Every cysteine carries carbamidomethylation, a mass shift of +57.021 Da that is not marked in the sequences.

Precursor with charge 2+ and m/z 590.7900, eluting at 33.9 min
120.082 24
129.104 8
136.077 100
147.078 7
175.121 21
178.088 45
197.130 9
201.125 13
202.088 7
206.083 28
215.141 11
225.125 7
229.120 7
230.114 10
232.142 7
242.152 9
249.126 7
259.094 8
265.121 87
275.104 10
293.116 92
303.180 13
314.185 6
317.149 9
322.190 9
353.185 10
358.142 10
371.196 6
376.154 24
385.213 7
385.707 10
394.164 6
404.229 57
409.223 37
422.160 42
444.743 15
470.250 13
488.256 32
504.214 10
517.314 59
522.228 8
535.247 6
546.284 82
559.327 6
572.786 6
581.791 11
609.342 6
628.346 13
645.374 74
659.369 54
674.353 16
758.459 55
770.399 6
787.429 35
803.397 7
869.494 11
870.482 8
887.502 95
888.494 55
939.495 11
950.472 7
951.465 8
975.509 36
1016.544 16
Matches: {"[Acetyl]-YSTQIHSFR": "probable, 90%"}
Modifications: acetylation on the N-terminus; Monoisotopic mass: 1179.5673 Da; Mass error: -1.5 ppm; Intensity explained: 54%; Organism: Homo sapiens; Order not shown by the fragments: none
Interpreted peaks: 120.082 imm(F), 136.077 imm(Y), 175.121 y1+, 178.088 a1+, 206.083 b1+, 230.114 TQ internal, 242.152 QI internal, 265.121 a2+, 275.104 b2-H2O+, 293.116 b2+, 317.149 STQ internal, 322.190 y2+, 376.154 b3-H2O+, 385.213 y6-H2O++, 385.707 y6-NH3++, 394.164 b3+, 409.223 y3+, 444.743 y7++, 488.256 y8++, 504.214 b4-H2O+, 522.228 b4+, 546.284 y4+, 581.791 precursor-H2O++, 659.369 y5+, 770.399 y6-NH3+, 787.429 y6+, 975.509 y8+

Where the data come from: Species: Homo sapiens. The protease used was trypsin. Fragmentation type: HCD.